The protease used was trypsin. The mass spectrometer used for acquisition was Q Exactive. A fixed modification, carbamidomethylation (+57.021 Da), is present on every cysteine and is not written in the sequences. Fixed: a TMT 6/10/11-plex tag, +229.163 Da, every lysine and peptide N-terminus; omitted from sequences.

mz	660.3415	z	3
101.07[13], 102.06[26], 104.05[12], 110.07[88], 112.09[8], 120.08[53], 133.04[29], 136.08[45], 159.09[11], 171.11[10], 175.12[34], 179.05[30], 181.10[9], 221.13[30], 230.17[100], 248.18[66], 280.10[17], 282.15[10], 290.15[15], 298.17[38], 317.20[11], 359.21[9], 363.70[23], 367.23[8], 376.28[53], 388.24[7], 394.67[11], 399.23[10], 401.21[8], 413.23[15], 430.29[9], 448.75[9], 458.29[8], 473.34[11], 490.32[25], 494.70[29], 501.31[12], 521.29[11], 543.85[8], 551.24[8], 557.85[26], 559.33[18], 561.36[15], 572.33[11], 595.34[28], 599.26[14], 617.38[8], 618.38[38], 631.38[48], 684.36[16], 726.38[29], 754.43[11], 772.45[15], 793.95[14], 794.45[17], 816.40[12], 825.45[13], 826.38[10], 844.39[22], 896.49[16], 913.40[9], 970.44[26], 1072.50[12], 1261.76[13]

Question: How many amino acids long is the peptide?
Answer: Residue count: 16.

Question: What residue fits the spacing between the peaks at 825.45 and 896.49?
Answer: The step is 71.04; alanine (A) has residue mass 71.04 and matches it.

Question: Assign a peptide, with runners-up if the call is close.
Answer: HLDMVALGSGGLYTCR
Match confidence: 99%

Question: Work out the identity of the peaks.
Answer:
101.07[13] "none", 102.06[26] "none", 104.05[12] "imm M", 110.07[88] "imm H", 112.09[8] "imm R-NH3", 120.08[53] "none", 133.04[29] "imm C(cam)", 136.08[45] "imm Y", 159.09[11] "none", 171.11[10] "none", 175.12[34] "y1", 179.05[30] "none", 181.10[9] "none", 221.13[30] "none", 230.17[100] "intact tag", 248.18[66] "none", 280.10[17] "none", 282.15[10] "none", 290.15[15] "none", 298.17[38] "b3++", 317.20[11] "none", 359.21[9] "none", 363.70[23] "b4++", 367.23[8] "b1", 376.28[53] "none", 388.24[7] "none", 394.67[11] "none", 399.23[10] "none", 401.21[8] "none", 413.23[15] "b5++", 430.29[9] "none", 448.75[9] "b6++", 458.29[8] "none", 473.34[11] "none", 490.32[25] "none", 494.70[29] "none", 501.31[12] "none", 521.29[11] "none", 543.85[8] "none", 551.24[8] "none", 557.85[26] "none", 559.33[18] "none", 561.36[15] "none", 572.33[11] "none", 595.34[28] "b3", 599.26[14] "y4", 617.38[8] "none", 618.38[38] "none", 631.38[48] "none", 684.36[16] "none", 726.38[29] "b4", 754.43[11] "none", 772.45[15] "none", 793.95[14] "none", 794.45[17] "none", 816.40[12] "none", 825.45[13] "b5", 826.38[10] "y7", 844.39[22] "none", 896.49[16] "b6", 913.40[9] "none", 970.44[26] "y9", 1072.50[12] "none", 1261.76[13] "none"

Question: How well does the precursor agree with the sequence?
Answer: Computed m/z 660.3395, giving +3.0 ppm error.

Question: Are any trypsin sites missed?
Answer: Zero.